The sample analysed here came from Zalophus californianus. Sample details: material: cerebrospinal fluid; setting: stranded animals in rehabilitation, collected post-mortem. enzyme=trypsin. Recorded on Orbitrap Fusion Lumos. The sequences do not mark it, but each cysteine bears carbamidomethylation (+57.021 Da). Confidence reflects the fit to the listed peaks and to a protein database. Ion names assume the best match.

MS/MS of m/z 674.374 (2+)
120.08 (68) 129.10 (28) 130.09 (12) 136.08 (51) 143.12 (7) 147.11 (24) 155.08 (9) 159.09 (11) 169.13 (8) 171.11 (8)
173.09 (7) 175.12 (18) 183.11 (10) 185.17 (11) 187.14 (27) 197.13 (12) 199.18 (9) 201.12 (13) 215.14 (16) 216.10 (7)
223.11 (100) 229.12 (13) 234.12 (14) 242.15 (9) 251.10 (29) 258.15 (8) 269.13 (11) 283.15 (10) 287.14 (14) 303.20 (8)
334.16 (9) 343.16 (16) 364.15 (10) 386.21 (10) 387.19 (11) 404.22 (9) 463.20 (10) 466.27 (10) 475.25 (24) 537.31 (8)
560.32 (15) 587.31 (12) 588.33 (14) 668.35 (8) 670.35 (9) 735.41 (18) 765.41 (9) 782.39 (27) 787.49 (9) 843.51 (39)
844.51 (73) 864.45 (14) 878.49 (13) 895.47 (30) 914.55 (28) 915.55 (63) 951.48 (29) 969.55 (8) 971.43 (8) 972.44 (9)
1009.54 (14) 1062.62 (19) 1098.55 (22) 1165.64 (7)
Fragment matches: 175.12 (y1 +R), 560.32 (y5), 843.51 (y8 +GIL), 914.55 (y9 +A), 588.33 (y11++ +NF), 173.09 (b2 +AT), 287.14 (b3 +N), 155.08 (b2-H2O), 269.13 (b3-H2O), 120.08 (immonium F)
Candidate sequences:
#1 ATNFAGILSQGLR - secure, 99%
Modifications: none | Elemental formula: C59H98N18O18 | Intensity explained: 19% | Protein match: Poly [ADP-ribose] polymerase (PARP1, A0A6J2EGG1) | Organism: Zalophus californianus | Observed mass: 1346.733 Da | Order not shown by the fragments: A1-T2, G6-L8, S9-L12